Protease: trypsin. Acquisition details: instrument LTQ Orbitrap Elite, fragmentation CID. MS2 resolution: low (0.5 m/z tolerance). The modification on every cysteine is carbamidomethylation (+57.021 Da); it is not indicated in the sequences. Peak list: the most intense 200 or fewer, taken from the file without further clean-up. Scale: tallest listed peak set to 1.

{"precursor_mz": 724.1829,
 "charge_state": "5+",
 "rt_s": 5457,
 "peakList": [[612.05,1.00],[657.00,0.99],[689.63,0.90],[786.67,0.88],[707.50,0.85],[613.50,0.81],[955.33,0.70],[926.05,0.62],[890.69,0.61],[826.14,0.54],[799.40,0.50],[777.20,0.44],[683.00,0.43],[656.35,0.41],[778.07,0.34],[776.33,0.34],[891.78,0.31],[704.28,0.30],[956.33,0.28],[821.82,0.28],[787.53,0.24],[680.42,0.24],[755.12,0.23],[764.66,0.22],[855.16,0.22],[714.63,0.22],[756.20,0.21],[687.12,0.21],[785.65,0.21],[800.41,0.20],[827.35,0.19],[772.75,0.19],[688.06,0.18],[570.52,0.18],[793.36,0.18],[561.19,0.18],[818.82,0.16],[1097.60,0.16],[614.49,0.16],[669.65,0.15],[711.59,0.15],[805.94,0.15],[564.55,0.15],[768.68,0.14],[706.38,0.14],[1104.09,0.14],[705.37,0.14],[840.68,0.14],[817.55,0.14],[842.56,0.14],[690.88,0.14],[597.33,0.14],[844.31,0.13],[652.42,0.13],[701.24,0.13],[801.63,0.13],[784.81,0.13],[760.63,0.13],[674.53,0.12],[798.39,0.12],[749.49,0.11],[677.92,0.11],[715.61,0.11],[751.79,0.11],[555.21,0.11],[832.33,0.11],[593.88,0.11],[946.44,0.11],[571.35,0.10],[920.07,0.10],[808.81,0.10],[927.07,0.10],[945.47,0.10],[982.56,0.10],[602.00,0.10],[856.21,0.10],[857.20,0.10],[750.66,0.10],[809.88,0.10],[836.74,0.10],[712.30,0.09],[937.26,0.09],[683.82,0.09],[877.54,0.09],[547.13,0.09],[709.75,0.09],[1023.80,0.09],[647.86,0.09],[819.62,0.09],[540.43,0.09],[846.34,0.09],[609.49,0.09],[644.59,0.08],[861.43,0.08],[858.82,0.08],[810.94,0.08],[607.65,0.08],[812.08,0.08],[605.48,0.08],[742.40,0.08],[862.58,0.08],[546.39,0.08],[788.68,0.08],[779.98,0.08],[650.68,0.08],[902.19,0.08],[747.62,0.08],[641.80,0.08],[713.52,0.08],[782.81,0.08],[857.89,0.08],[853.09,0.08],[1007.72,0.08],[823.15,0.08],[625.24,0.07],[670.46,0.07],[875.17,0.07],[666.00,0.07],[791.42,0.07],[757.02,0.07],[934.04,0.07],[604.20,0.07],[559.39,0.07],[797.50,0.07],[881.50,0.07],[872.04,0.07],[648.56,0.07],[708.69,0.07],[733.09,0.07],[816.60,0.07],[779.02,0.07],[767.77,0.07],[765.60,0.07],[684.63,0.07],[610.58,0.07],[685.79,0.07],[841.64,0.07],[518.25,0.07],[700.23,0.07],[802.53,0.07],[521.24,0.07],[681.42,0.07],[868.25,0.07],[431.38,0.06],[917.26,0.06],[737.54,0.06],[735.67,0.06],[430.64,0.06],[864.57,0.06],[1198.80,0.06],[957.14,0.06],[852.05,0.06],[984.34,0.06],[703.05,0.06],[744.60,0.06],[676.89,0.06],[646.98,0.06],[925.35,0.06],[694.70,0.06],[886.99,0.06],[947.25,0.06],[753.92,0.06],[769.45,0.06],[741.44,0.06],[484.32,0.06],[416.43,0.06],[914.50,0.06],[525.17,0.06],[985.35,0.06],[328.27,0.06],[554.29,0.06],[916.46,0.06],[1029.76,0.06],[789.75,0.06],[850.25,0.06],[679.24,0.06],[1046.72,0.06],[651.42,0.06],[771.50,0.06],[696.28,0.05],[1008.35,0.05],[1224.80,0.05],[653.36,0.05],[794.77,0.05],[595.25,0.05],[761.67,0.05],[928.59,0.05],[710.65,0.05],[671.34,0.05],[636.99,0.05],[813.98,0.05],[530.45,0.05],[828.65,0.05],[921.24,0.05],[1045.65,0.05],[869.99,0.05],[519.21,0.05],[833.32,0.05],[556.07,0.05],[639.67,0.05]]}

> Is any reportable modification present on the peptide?
Modifications to report: none.

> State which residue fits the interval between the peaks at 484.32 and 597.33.
Difference 113.01, in line with leucine or isoleucine (L/I) (residue mass 113.08).

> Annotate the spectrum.
y4 = 484.32; y5 = 597.33; y10^2+ = 612.05; y13^2+ = 776.33; y14^2+ = 826.14; y15^2+ = 890.69; y16^2+ = 955.33; y17^2+ = 1023.80; y17^3+ = 683.00; b4 = 518.25; b6 = 704.28; b14^2+ = 786.67; b15^2+ = 855.16; b16^3+ = 613.50; b17^3+ = 656.35; b18^3+ = 689.63; b21^3+ = 799.40; b6 isotope = 705.37

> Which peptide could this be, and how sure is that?
- FVDRGERPFVLGPTHEEVITDLIRNELSSYK (95%)

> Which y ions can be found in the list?
y4, y5, y10, y13, y14, y15, y16 and y17.

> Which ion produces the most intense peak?
m/z 612.05 represents y10^2+, namely the last 10 residues (LIRNELSSYK), charge 2+.